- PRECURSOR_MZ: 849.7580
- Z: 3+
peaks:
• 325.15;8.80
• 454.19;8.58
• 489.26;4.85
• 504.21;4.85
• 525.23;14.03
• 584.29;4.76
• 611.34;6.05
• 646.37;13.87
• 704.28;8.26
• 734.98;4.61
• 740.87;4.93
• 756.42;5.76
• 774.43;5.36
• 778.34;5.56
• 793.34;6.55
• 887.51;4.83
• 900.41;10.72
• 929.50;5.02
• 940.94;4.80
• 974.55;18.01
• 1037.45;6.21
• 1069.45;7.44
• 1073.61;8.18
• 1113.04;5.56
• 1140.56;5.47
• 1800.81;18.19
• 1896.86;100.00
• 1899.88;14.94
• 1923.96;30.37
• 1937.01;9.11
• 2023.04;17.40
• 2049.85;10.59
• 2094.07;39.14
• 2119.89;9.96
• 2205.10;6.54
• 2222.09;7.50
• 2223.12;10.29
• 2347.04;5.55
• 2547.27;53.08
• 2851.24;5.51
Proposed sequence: [-17.0265]-QAAAEAVSERDTDFVSLQEELKK - high
Chemical formula: C109H175N29O41
Calculated mass: 2546.2500 Da
Backbone bonds with an ion: 9 of 22
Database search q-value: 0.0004
Observed mass: 2546.252 Da
Residues whose order the peaks leave open: Q1-A4, S8-F14, E19-K23
Fragment matches: 2094.07 y18 | 1923.96 y16 | 974.55 y8 | 2023.04 y17 | 525.23 b6 | 646.37 y5 | 2223.12 y19 | 325.15 b4 | 454.19 b5 | 1073.61 y9 | 2205.10 y19-H2O | 756.42 y6-H2O | 778.34 b15-H2O 2+ | 774.43 y6 | 887.51 y7

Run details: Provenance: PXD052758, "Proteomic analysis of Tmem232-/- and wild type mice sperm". Origin (species): Mus musculus. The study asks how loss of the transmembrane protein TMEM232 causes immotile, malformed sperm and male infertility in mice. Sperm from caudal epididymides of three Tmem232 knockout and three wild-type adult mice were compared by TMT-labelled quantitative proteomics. Conditions of this sample: material: sperm from caudal epididymis; time: 8 weeks old; multiplexed genotypes: Tmem232 knockout and wild type. The digest was prepared with trypsin. For these measurements the instrument was timsTOF Pro. These are deconvoluted peaks, so an ion of higher charge, the precursor included, can appear at its 1+ m/z.